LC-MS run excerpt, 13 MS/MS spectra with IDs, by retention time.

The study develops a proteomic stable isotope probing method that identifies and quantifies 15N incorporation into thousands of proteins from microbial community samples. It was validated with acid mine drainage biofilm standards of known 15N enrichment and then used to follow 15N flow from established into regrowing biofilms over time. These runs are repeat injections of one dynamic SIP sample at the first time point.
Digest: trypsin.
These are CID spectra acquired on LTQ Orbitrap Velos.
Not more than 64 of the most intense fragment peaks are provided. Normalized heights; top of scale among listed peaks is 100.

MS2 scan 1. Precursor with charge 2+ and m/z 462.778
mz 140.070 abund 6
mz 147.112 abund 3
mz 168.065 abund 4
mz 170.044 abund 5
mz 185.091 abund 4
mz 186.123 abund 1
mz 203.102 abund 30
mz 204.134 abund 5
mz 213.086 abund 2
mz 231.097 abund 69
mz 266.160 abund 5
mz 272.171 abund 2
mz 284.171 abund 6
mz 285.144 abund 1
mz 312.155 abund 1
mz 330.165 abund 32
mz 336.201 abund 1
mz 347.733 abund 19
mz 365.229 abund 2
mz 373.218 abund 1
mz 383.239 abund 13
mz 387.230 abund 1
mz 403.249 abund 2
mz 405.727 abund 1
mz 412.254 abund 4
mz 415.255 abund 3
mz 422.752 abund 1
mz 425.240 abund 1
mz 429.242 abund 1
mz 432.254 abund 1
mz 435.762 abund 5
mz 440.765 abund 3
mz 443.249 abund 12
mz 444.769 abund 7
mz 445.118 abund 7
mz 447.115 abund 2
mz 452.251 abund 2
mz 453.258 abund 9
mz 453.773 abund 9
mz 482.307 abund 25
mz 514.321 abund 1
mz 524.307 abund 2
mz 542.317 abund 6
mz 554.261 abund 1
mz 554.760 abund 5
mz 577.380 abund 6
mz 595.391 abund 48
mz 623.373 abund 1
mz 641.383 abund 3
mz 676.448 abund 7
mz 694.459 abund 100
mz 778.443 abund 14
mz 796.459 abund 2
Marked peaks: y_1 +K (147.112); y_2 +H (284.171); y_3 +V (383.239); y_4 +V (482.307); y_5 +I (595.391); y_6 +V (694.459); y_6^2 (347.733); y_7^2 +E (412.254); b_2 +TE (231.097); b_3 +V (330.165); b_4 +I (443.249); b_5 +V (542.317); b_6 +V (641.383); b_7 +H (778.443); y_2-H2O (266.160); y_3-H2O (365.229); y_7-H2O^2 (403.249); b_2-H2O (213.086); b_3-H2O (312.155); b_4-H2O (425.240); b_5-H2O (524.307); b_6-H2O (623.373); a_2 (203.102); a_4 (415.255); a_5 (514.321); prec-H2O^2 (453.773); int VVH (336.201)
Top hit: TEVIVVHK (prob. 0.99)
Molecular formula: C42H73N11O12 | Monoisotopic mass: 923.5440 Da | Explained intensity: 82% | Measured neutral mass: 923.541 Da

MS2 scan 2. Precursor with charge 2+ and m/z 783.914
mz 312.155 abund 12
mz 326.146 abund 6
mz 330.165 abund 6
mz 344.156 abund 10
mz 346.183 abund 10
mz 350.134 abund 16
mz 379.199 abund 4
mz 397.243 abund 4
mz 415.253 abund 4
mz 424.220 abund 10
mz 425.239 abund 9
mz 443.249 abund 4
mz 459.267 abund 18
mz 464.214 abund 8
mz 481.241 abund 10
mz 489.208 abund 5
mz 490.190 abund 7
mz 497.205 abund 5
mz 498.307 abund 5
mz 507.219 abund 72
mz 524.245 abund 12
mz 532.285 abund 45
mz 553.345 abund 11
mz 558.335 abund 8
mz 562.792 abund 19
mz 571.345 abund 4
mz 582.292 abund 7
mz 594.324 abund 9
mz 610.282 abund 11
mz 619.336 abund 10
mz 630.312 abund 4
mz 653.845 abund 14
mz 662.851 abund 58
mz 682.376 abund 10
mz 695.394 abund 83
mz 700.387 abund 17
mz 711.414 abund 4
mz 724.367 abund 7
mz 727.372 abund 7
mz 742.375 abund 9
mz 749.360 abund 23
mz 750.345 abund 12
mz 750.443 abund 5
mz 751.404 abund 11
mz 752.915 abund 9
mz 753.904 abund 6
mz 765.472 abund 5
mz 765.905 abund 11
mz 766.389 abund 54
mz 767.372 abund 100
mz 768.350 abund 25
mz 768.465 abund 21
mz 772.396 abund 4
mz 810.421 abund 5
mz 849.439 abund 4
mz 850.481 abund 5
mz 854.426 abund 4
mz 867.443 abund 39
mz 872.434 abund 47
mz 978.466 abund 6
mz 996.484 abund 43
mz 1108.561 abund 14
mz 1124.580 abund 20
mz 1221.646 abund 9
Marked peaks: y_3 +GNR (346.183); y_4 +L (459.267); y_5 +V (558.335); y_6 +H (695.394); y_7 +D (810.421); y_8 +G (867.443); y_9 +E (996.484); y_10 +K (1124.580); y_10^2 (562.792); y_11^2 +I (619.336); y_12^2 +S (662.851); y_13^2 +E (727.372); b_3 +IES (330.165); b_4 +I (443.249); b_5 +K (571.345); b_6 +E (700.387); b_8 +GD (872.434); b_10 +HV (1108.561); b_11 +L (1221.646); y_8-H2O (849.439); y_9-H2O (978.466); y_12-H2O^2 (653.845); b_3-H2O (312.155); b_4-H2O (425.239); b_6-H2O (682.376); b_8-H2O (854.426); a_4 (415.253)
Top hit: IESIKEGDHVLGNR (prob. 0.99)
Molecular formula: C66H111N21O23 | Monoisotopic mass: 1565.8162 Da | Explained intensity: 46% | Measured neutral mass: 1565.813 Da

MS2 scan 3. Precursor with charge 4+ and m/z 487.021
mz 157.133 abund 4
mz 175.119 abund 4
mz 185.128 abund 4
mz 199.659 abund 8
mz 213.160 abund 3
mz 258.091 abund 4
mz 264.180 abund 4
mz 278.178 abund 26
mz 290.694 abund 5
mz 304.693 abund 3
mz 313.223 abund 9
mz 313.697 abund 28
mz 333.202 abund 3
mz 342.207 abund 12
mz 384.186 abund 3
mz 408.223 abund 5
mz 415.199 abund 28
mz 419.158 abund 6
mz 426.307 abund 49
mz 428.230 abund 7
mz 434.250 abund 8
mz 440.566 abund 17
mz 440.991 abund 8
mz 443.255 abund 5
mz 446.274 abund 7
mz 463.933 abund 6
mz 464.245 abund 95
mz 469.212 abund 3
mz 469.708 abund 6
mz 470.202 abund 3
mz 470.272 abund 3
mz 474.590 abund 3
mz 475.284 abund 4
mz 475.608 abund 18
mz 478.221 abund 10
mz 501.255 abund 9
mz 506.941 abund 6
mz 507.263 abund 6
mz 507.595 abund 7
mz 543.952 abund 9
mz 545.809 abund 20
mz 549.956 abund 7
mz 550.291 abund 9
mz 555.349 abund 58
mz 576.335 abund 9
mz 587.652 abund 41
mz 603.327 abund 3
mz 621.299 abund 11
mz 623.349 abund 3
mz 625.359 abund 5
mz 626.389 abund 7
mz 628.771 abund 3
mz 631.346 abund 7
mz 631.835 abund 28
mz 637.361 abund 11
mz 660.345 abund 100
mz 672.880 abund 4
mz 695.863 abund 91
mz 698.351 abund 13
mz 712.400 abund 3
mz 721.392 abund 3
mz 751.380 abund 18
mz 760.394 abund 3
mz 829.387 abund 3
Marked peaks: y_9^2 (545.809); y_10^2 +D (603.327); y_11^2 +G (631.835); y_12^2 +G (660.345); y_12^3 (440.566); y_13^2 +A (695.863); y_13^3 (464.245); y_14^3 +E (507.263); b_3 +KAL (313.223); b_4 +I (426.307); b_5 +E (555.349); b_5^2 (278.178); b_6 +A (626.389); b_6^2 (313.697); b_7^2 +G (342.207); b_9^2 +GD (428.230); y_14-H2O^2 (751.380); b_6-H2O^2 (304.693); int AL-CO (157.133); int AL (185.128); y_14^3 13C (507.595)
Top hit: KALIEAGGDPEKAYEILK (prob. 0.90)
Molecular formula: C88H145N21O28 | Monoisotopic mass: 1944.0568 Da | Explained intensity: 66% | Measured neutral mass: 1944.055 Da

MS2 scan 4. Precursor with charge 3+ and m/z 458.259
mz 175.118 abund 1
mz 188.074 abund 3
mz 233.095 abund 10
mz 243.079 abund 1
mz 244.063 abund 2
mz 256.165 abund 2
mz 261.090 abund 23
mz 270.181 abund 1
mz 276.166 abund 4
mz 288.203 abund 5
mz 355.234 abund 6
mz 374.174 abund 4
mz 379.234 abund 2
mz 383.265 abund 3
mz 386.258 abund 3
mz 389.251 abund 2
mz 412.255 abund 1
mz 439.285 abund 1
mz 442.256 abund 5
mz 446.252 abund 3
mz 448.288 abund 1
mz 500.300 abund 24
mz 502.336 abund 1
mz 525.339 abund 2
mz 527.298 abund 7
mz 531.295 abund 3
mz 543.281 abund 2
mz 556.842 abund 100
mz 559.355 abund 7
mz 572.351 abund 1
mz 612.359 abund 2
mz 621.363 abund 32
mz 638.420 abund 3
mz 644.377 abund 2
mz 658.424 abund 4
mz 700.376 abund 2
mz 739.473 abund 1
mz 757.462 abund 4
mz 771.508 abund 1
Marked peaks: y_1 +R (175.118); y_2 +L (288.203); y_9^2 (500.300); y_10^2 +I (556.842); y_11^2 +E (621.363); b_2 +ME (261.090); b_3 +I (374.174); b_10^2 (543.281); y_11-H2O^2 (612.359); b_2-H2O (243.079); a_2 (233.095); int IAA (256.165)
Top hit: MEIAANVVKELR (prob. 0.90)
Molecular formula: C59H105N17O18S | Monoisotopic mass: 1371.7544 Da | Explained intensity: 73% | Measured neutral mass: 1371.755 Da

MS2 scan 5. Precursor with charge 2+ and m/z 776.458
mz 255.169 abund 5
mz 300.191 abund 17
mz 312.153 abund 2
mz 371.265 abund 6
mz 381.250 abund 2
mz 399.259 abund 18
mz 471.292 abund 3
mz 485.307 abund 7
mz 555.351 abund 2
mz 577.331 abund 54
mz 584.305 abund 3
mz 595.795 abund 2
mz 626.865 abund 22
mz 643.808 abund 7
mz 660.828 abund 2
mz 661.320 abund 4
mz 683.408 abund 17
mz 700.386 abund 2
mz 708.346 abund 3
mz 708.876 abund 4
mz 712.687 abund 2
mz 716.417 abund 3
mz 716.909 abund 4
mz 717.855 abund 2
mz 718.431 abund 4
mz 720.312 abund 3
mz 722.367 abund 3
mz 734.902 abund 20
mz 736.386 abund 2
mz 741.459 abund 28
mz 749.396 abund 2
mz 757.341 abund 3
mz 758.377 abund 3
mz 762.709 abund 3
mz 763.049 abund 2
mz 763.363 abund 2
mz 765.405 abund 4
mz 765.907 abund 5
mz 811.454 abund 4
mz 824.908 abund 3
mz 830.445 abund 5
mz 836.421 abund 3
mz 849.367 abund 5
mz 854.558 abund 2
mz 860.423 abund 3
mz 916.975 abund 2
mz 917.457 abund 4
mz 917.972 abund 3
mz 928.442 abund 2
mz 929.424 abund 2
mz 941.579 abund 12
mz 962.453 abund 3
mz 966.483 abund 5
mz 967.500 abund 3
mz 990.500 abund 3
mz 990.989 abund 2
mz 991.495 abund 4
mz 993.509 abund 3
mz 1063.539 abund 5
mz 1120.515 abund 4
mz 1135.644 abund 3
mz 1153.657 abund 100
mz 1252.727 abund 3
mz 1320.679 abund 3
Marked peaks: y_6 (741.459); y_8 +SI (941.579); y_8^2 (471.292); y_10 +PD (1153.657); y_10^2 (577.331); y_11 +V (1252.727); y_11^2 (626.865); y_12^2 +I (683.408); b_3 +SVI (300.191); b_4 +V (399.259); b_8 (811.454); y_10-H2O (1135.644); b_4-H2O (381.250); a_4 (371.265); int VPD (312.153)
Top hit: SVIVPDSIPEIVRK (prob. 0.90)
Molecular formula: C70H122N18O21 | Monoisotopic mass: 1550.9032 Da | Explained intensity: 62% | Measured neutral mass: 1550.901 Da

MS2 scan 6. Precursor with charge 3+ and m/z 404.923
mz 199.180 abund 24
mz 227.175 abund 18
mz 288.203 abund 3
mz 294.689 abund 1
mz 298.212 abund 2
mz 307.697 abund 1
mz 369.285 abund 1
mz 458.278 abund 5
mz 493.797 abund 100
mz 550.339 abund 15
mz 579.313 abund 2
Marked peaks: y_5^2 (294.689); y_8^2 +VID (458.278); y_9^2 +A (493.797); y_10^2 +L (550.339); b_2 +LL (227.175); b_3 +A (298.212); a_2 (199.180)
Top hit: LLAVIDEIAKK (prob. 0.90)
Molecular formula: C56H101N13O16 | Monoisotopic mass: 1211.7489 Da | Explained intensity: 96% | Measured neutral mass: 1211.747 Da

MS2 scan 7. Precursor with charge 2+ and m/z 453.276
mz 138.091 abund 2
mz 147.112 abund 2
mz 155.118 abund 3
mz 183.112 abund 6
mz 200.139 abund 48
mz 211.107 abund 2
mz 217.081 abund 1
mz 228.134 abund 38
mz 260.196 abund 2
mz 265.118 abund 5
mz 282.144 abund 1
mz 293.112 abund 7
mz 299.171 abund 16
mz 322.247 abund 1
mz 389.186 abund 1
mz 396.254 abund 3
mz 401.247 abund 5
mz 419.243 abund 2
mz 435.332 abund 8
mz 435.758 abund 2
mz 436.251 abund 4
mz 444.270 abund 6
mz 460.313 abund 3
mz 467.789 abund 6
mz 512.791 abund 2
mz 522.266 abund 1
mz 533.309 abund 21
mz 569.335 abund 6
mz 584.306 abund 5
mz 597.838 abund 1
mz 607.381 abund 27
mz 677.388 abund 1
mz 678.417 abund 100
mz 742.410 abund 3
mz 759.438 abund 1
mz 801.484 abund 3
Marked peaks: y_1 +K (147.112); y_2 +L (260.196); y_4 +SL (460.313); y_5 +F (607.381); y_6 +A (678.417); y_7^2 +L (396.254); b_2 +NL (228.134); b_3 +A (299.171); b_7 (759.438); b_2-NH3 (211.107); b_3-NH3 (282.144); b_7-NH3 (742.410); a_2 (200.139); prec-H2O^2 (444.270)
Top hit: NLAFSLLK (prob. 0.99)
Molecular formula: C43H72N10O11 | Monoisotopic mass: 904.5382 Da | Explained intensity: 73% | Measured neutral mass: 904.537 Da

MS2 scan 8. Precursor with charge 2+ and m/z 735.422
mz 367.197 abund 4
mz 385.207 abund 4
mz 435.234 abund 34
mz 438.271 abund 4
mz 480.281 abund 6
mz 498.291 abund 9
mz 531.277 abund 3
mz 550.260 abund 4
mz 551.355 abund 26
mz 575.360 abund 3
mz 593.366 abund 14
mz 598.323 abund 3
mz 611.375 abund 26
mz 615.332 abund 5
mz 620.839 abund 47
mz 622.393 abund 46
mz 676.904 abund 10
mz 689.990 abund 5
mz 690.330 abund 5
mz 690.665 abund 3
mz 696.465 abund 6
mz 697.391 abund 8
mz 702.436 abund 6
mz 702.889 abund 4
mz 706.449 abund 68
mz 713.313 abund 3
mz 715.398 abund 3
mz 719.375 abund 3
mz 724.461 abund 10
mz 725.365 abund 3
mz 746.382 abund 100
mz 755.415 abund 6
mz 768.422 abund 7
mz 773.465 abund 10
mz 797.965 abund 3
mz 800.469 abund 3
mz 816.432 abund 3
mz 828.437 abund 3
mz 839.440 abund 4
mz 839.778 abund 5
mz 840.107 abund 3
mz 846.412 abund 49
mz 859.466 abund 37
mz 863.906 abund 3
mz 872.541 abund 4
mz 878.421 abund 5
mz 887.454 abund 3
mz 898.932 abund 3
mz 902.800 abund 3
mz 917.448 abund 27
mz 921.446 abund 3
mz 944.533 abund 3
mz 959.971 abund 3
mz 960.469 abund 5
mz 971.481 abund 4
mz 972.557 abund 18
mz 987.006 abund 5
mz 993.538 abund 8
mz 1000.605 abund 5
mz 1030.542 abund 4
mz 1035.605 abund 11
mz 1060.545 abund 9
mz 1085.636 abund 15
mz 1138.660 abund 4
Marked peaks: y_3 +PYR (435.234); y_4 +D (550.260); y_6 +PV (746.382); y_7 +L (859.466); y_8 +L (972.557); y_9 +L (1085.636); b_4 (385.207); b_5 +L (498.291); b_6 +L (611.375); b_7 +L (724.461); b_10 +PVD (1035.605); b_4-H2O (367.197); b_5-H2O (480.281); b_6-H2O (593.366); b_7-H2O (706.449); a_7 (696.465)
Top hit: TPSVLLLPVDPYR (prob. 0.99)
Molecular formula: C69H112N16O19 | Monoisotopic mass: 1468.8290 Da | Explained intensity: 49% | Measured neutral mass: 1468.829 Da

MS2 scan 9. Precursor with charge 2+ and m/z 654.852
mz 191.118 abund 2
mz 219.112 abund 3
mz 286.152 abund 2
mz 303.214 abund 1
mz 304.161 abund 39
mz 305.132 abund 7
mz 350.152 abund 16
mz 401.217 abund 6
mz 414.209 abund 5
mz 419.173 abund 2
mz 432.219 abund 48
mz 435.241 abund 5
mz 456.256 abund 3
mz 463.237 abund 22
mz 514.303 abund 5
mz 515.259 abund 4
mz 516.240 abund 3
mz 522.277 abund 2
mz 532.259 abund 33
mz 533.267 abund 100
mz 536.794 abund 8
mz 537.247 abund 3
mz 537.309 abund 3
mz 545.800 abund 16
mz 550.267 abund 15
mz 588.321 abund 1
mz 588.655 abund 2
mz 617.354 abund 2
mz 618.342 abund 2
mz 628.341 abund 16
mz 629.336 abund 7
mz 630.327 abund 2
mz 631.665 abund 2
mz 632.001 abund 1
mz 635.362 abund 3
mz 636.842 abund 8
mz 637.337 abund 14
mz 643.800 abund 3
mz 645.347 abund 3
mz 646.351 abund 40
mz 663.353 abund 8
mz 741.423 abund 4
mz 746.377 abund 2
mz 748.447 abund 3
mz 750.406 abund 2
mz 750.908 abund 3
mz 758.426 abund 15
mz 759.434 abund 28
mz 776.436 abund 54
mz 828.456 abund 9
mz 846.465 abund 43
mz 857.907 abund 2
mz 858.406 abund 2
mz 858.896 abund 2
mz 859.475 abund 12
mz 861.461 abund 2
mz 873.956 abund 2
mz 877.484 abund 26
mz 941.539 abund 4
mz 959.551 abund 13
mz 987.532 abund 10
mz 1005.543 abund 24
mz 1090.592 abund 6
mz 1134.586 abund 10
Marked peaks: y_2 +ER (304.161); y_3 +Q (432.219); y_4 +T (533.267); y_5 +L (646.351); y_6 +L (759.434); y_7 +S (846.465); y_8 +L (959.551); y_9 +M (1090.592); y_9^2 (545.800); b_2 +AF (219.112); b_3 +M (350.152); b_4 +L (463.237); b_5 +S (550.267); b_6 +L (663.353); b_7 +L (776.436); b_8 +T (877.484); b_9 +Q (1005.543); b_10 +E (1134.586); y_2-H2O (286.152); y_3-H2O (414.209); y_4-H2O (515.259); y_4-NH3 (516.240); y_5-H2O (628.341); y_6-H2O (741.423); y_7-H2O (828.456); y_8-H2O (941.539); y_9-H2O^2 (536.794); b_5-H2O (532.259); b_6-H2O (645.347); b_7-H2O (758.426); b_8-H2O (859.475); b_9-H2O (987.532); a_2 (191.118); a_4 (435.241); a_5 (522.277); a_6 (635.362)
Top hit: AFMLSLLTQER (prob. 0.99)
Molecular formula: C58H97N15O17S | Monoisotopic mass: 1307.6908 Da | Explained intensity: 87% | Measured neutral mass: 1307.689 Da

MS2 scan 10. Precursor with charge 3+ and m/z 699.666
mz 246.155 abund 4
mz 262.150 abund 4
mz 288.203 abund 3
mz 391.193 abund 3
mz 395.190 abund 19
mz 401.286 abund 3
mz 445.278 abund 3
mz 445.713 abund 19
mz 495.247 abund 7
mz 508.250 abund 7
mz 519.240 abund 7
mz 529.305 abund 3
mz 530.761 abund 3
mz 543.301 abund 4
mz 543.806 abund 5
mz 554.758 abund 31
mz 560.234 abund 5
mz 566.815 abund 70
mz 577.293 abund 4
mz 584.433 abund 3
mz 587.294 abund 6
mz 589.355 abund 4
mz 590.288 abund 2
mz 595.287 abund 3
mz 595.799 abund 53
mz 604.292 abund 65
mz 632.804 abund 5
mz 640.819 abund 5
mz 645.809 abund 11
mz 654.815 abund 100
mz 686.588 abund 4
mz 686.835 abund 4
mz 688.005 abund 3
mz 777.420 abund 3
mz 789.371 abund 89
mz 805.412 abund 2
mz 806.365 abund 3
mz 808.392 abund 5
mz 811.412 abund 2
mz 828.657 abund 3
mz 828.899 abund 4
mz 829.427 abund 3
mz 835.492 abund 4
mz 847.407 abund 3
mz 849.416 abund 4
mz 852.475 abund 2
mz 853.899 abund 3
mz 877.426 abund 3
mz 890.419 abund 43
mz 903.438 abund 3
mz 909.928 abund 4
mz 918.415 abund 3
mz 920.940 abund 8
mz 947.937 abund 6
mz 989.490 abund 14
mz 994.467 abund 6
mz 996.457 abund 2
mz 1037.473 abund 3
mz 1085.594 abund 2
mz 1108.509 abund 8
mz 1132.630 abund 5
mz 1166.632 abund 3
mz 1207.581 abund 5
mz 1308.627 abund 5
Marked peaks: y_2 +SR (262.150); y_3 +E (391.193); y_5 +SV (577.293); y_7 +PD (789.371); y_7^2 (395.190); y_9 +VT (989.490); y_9^2 (495.247); y_10^2 +A (530.761); b_8 (1037.473); b_8^2 (519.240); b_9 +A (1108.509); b_9^2 (554.758); b_10 +V (1207.581); b_10^2 (604.292); b_11 +T (1308.627); b_11^2 (654.815); b_15^2 (853.899); y_15-H2O^2 (847.407); y_16-H2O^2 (920.940); b_10-H2O^2 (595.287); b_11-H2O^2 (645.809)
Top hit: THFDFLEFAVTPDSVESR (prob. 0.85) or none of these (prob. 0.15)
Molecular formula: C95H137N23O31 | Monoisotopic mass: 2095.9851 Da | Explained intensity: 55% | Measured neutral mass: 2095.976 Da

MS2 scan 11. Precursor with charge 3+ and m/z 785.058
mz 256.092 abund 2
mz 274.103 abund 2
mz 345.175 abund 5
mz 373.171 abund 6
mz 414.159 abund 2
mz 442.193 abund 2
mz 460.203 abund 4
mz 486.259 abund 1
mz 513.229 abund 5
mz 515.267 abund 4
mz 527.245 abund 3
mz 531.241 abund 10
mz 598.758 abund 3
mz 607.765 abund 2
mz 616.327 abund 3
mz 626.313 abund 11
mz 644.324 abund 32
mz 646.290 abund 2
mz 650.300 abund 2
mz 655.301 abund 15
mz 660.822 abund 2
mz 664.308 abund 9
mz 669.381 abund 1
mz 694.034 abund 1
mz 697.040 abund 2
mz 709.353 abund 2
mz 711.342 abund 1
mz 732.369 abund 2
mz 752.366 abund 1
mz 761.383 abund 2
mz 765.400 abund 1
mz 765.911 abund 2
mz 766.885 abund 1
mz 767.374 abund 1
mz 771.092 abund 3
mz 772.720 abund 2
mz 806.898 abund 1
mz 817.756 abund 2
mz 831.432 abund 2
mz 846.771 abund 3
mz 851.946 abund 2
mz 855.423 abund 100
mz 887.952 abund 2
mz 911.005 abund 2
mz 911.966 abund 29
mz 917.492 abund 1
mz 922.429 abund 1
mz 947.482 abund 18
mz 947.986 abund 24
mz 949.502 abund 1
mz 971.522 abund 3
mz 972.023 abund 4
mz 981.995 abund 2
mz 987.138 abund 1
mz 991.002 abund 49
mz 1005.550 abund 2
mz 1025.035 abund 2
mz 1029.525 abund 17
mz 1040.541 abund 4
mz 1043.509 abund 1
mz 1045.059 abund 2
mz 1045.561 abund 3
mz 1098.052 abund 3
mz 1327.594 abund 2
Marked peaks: y_13^2 (806.898); y_15^2 +IP (911.966); y_16^2 +A (947.482); y_17^2 +S (991.002); y_18^2 +V (1040.541); y_19^2 +D (1098.052); y_19^3 (732.369); y_20^3 +S (761.383); b_3 +ASD (274.103); b_4 +V (373.171); b_5 +S (460.203); b_6 +A (531.241); b_7 +I (644.324); b_9 +PN (855.423); y_17-H2O^2 (981.995); b_3-H2O (256.092); b_5-H2O (442.193); b_6-H2O (513.229); b_7-H2O (626.313); a_4 (345.175); a_7 (616.327); y_16^2 13C (947.986)
Top hit: ASDVSAIPNMVENVTAYYRPR (prob. 0.90)
Molecular formula: C102H161N29O33S | Monoisotopic mass: 2352.1532 Da | Explained intensity: 73% | Measured neutral mass: 2352.152 Da

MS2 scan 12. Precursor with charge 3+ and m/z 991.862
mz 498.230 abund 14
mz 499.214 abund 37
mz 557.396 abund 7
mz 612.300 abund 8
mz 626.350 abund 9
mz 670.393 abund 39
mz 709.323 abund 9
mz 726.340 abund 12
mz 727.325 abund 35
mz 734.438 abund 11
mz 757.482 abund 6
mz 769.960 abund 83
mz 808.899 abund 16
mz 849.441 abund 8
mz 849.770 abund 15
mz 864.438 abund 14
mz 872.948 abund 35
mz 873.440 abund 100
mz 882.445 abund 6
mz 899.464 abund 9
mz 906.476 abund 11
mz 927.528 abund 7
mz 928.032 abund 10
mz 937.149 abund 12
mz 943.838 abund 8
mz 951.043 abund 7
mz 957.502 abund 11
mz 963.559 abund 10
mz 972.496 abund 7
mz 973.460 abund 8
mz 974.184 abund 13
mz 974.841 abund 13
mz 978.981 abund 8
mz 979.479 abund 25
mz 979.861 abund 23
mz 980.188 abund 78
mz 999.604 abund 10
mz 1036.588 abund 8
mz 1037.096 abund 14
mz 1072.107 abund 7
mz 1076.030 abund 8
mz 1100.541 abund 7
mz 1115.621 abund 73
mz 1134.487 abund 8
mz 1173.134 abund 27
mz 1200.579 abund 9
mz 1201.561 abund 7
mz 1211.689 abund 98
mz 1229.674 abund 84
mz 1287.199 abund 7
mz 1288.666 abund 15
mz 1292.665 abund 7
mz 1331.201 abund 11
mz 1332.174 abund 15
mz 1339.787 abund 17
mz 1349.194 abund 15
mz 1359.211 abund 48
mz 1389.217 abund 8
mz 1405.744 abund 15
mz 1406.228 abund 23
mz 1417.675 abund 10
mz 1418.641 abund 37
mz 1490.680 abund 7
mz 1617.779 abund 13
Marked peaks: y_5 (557.396); y_7 +AE (757.482); y_9 +IE (999.604); y_11 +PD (1211.689); y_12 +K (1339.787); y_12^2 (670.393); y_13^2 +K (734.438); y_14^2 +A (769.960); y_17^2 +SLD (927.528); y_19^2 +FA (1036.588); y_20^2 +A (1072.107); y_21^2 +S (1115.621); y_22^2 +D (1173.134); y_23^2 +L (1229.674); y_24^2 +D (1287.199); y_26^2 +GS (1359.211); y_26^3 (906.476); b_5-H2O (498.230); b_5-NH3 (499.214); b_6-NH3 (612.300); b_7-H2O (726.340); b_7-NH3 (727.325); b_14-H2O (1417.675); b_14-NH3 (1418.641); b_14-H2O^2 (709.323); b_16-NH3 (1617.779); b_16-H2O^2 (808.899); b_17-H2O^2 (872.948); b_17-NH3^2 (873.440); b_19-H2O^2 (978.981); b_19-NH3^2 (979.479); b_21-NH3^2 (1100.541); b_23-NH3^2 (1200.579); b_25-NH3^2 (1292.665); b_26-NH3^2 (1349.194); b_27-NH3^2 (1405.744); y_17^2 13C (928.032); y_19^2 13C (1037.096)
Top hit: QKGSDLDSAFASLDAKKPDIEAELALLK (prob. 0.99)
Molecular formula: C131H217N33O45 | Monoisotopic mass: 2972.5706 Da | Explained intensity: 73% | Measured neutral mass: 2972.564 Da

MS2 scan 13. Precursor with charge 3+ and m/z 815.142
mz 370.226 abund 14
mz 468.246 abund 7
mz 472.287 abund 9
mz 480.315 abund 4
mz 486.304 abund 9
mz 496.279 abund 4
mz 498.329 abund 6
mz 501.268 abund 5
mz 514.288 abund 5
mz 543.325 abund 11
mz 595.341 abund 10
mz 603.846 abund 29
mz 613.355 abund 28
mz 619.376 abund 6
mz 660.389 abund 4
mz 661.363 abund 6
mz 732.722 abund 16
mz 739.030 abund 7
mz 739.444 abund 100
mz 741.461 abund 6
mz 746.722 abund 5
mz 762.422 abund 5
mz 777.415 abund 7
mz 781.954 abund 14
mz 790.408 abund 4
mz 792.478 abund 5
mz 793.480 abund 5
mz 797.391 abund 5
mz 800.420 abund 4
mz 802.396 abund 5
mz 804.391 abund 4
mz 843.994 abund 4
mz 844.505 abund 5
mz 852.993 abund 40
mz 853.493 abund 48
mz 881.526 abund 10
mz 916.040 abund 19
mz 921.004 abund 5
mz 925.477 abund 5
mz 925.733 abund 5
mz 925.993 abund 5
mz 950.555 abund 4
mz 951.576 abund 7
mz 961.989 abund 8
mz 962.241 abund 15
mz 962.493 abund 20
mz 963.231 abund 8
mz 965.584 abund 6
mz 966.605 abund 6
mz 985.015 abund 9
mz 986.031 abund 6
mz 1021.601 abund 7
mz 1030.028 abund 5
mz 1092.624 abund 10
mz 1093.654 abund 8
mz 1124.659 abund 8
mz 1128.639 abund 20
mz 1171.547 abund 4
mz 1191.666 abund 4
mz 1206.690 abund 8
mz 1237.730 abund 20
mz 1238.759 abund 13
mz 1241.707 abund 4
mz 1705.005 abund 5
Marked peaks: y_4 (486.304); y_5 +G (543.325); y_7 +PV (739.444); y_7^2 (370.226); y_9 +AA (881.526); y_12 +PDL (1206.690); y_12^2 (603.846); y_13^2 +L (660.389); y_18^2 (916.040); y_19^2 +V (965.584); b_5 (514.288); b_6 +V (613.355); b_11 (1124.659); b_12 +L (1237.730); b_17 (1705.005); y_8-H2O (792.478); b_5-H2O (496.279); b_6-H2O (595.341); int PDLAA (468.246); y_8-H2O 13C (793.480)
Top hit: EGITIVPSTLLLPDLAAPVGPLTR (prob. 0.90)
Molecular formula: C112H191N27O33 | Monoisotopic mass: 2442.4098 Da | Explained intensity: 43% | Measured neutral mass: 2442.404 Da